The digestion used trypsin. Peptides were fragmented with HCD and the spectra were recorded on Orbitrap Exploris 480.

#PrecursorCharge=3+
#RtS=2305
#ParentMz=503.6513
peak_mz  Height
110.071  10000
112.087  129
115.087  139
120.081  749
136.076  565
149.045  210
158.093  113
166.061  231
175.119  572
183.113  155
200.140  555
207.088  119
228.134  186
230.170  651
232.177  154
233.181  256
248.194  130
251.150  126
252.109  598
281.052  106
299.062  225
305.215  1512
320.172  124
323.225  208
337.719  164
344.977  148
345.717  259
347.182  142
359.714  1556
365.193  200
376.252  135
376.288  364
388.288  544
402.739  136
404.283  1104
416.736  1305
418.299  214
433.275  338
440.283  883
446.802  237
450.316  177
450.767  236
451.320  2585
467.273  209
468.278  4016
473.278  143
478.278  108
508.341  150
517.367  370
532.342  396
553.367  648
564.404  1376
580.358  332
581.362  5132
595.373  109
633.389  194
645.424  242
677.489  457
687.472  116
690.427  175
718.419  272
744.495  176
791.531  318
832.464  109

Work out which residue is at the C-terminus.
The residue is lysine (K).

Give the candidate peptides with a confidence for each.
[TMTpro]-YIHNLLK[TMTpro]
Estimated confidence: firm, 99%

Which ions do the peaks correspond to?
110.071 -> Imm-H, 136.076 -> Imm-Y, 200.140 -> internal-NL-CO, 228.134 -> internal-NL, 251.150 -> internal-IH, 252.109 -> internal-HN, 305.215 -> cleaved tag, 359.714 -> b3^2, 365.193 -> internal-IHN, 416.736 -> b4^2, 440.283 -> a1, 451.320 -> y1, 468.278 -> b1, 473.278 -> b5^2, 478.278 -> internal-IHNL, 553.367 -> a2, 564.404 -> y2, 581.362 -> b2, 677.489 -> y3, 690.427 -> a3, 718.419 -> b3, 791.531 -> y4, 832.464 -> b4

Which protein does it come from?
Nuclear speckle splicing regulatory protein 1 (NSRP1, Q9H0G5), residues 103 to 109.

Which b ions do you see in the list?
b1, b2, b3, b4 and b5.

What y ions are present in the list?
y1, y2, y3 and y4.

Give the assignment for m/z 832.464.
It is b4 at m/z 832.464: the first 4 residues (YIHN), charge 1+.